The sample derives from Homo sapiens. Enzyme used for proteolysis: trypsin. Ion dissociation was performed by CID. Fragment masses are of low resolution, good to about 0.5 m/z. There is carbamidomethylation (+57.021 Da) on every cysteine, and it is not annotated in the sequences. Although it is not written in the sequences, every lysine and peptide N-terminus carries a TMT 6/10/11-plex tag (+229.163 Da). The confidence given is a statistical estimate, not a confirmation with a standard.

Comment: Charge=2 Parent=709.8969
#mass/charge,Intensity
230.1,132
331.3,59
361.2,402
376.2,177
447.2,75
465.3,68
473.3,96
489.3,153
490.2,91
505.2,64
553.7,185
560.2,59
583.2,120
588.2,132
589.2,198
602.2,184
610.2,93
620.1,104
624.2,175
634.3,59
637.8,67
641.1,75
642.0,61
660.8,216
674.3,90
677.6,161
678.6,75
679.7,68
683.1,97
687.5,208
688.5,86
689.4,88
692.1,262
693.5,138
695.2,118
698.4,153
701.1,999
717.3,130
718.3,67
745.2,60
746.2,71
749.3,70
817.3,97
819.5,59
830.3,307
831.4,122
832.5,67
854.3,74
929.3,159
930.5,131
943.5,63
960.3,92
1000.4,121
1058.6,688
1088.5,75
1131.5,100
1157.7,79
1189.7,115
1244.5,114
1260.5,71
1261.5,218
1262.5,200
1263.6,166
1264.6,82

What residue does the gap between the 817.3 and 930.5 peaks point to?
Difference 113.2, in line with leucine or isoleucine (L/I) (residue mass 113.1).

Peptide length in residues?
10 amino acid residues.

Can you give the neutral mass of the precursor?
Applying (m/z − 1.00728) × 2 yields 1417.779 Da.

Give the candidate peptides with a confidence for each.
MQLVELDVSR (prob. 0.99)

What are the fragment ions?
361.2,y3 or b1
489.3,b2
589.2,y5
602.2,b3
701.1,precursor-H2O++
817.3,y7
830.3,b5
831.4,b5 13C
930.5,y8
943.5,b6
1058.6,y9
1157.7,b8

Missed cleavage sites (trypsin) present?
Count: 0.

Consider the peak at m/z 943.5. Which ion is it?
That's b6 at m/z 943.5, in other words the first 6 residues (MQLVEL), charge 1+.

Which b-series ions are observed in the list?
b2, b3, b5, b6 and b8.